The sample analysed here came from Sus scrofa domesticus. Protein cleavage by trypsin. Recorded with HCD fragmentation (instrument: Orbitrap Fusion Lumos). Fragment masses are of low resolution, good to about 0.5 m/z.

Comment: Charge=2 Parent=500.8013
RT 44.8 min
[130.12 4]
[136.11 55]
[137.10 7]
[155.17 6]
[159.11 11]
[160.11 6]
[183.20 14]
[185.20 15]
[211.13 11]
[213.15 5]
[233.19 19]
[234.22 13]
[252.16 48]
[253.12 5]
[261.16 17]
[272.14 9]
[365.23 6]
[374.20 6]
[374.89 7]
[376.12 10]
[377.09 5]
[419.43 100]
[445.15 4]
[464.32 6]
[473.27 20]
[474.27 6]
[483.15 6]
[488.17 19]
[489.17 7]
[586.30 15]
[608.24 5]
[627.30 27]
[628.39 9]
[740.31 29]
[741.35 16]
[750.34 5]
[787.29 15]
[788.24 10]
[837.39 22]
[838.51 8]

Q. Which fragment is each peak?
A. y_1 = 155.17; y_2 = 252.16; y_3 = 365.23; y_4 = 464.32; y_5 = 627.30; y_6 = 740.31; y_7 = 837.39; y_7²⁺ = 419.43; b_2 = 261.16; b_3 = 374.20; a_2 = 233.19; a_5 = 608.24; y_5 13C = 628.39; y_6 13C = 741.35; y_7 13C = 838.51

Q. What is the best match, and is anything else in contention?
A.
1. YPLYVIPK(+8.01), 0.99

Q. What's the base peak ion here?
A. The ion y_7²⁺ accounts for m/z 419.43: the last 7 residues (PLYVIPK), charge 2+.

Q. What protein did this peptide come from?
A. 2-phosphoxylose phosphatase 1 (PXYLP1, A0A8D0SIY0), residues 127 to 134; the same sequence is also encoded elsewhere (other genes: 2).